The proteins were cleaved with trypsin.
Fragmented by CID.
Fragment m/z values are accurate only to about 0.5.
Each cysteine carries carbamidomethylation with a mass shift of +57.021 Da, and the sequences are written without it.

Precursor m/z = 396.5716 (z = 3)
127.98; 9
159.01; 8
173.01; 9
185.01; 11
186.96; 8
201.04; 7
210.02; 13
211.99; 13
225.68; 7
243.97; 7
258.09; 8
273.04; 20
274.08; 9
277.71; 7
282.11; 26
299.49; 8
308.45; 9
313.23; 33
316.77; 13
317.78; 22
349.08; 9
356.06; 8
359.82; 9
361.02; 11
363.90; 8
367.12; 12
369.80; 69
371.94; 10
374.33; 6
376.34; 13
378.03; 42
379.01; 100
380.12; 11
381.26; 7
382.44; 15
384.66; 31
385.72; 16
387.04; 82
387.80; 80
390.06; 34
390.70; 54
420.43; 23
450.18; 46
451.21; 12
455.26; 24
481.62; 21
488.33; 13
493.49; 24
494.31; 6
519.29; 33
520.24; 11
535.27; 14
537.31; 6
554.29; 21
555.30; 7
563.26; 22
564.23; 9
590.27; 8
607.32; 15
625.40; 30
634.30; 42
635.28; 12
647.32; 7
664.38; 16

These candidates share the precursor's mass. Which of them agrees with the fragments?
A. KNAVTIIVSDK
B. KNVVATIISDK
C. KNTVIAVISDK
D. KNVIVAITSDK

Which one? D, KNVIVAITSDK.

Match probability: 0.95
Assignments: y4++ (225.68) | b5++ (277.71) | y5++ (282.11) | b6++ (313.23) | y6++ (317.78) | y3 (349.08) | y7++ (367.12) | b7++ (369.80) | precursor-H2O+++ (390.70) | b8++ (420.43) | y4 (450.18) | y4 13C (451.21) | b4 (455.26) | b5-NH3 (537.31) | b5 (554.29) | b5 13C (555.30) | y5 (563.26) | y5 13C (564.23) | b6-H2O (607.32) | b6 (625.40) | y6 (634.30) | y6 13C (635.28)